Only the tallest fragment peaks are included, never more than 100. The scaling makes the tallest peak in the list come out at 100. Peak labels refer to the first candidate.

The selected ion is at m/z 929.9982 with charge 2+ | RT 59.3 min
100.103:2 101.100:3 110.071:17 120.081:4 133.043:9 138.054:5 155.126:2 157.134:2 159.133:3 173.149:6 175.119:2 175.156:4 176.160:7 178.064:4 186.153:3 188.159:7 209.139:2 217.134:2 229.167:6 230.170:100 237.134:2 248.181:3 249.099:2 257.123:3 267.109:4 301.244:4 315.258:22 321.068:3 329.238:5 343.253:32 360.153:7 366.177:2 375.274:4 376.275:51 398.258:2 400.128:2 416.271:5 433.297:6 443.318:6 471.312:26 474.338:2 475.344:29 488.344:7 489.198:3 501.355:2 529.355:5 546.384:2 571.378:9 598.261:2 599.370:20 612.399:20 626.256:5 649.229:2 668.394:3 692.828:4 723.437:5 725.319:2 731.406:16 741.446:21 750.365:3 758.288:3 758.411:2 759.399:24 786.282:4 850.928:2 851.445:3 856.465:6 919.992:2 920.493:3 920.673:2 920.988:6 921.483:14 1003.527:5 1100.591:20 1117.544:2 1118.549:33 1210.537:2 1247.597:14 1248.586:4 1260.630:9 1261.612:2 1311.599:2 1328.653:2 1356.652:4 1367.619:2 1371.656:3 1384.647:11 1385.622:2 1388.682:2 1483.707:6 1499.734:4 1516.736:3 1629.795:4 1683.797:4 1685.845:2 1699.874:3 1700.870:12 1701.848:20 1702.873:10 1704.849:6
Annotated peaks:
- 110.071: immonium H
- 120.081: immonium F
- 133.043: immonium C(cam)
- 209.139: internal HV-CO
- 230.170: tag ion
- 237.134: internal HV
- 249.099: internal EH-H2O
- 257.123: internal QQ
- 267.109: internal EH
- 315.258: a1
- 343.253: b1
- 360.153: internal PFD
- 366.177: internal EHV
- 376.275: y1
- 443.318: a2
- 471.312: b2
- 475.344: y2
- 489.198: internal PFDE
- 571.378: a3
- 599.370: b3
- 612.399: y3
- 626.256: internal PFDEH
- 692.828: b9^2
- 723.437: y4-H2O
- 725.319: internal PFDEHV
- 731.406: a4
- 741.446: y4
- 750.365: y10-NH3^2
- 759.399: b4
- 920.988: p-H2O^2
- 921.483: p-NH3^2
- 1003.527: b6
- 1100.591: y7
- 1118.549: b7
- 1247.597: b8
- 1260.630: y8
- 1356.652: a9
- 1367.619: b9-NH3
- 1371.656: y9-NH3
- 1384.647: b9
- 1388.682: y9
- 1483.707: b10
- 1516.736: y10
Sequence: [+229.1629]-LQQC[+57.0215]PFDEHVK[+229.1629]
Confidence: 99%
Competing matches: -
PTMs: a TMT 6/10/11-plex tag on the N-terminus, carbamidomethylation on C4 and a TMT 6/10/11-plex tag on K11; Chemical formula: C77[13C]8H133N19[15N]2O23S; Bonds covered: 9 of 10; From protein: Albumin (ALB, P02769); Position in protein: 55-65; Protein's organism: Bos taurus

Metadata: Source organism: Bos taurus. The sample: strain: Holstein; material: blood plasma. The peptides come from proteins digested with trypsin. The instrument used was Q Exactive Plus.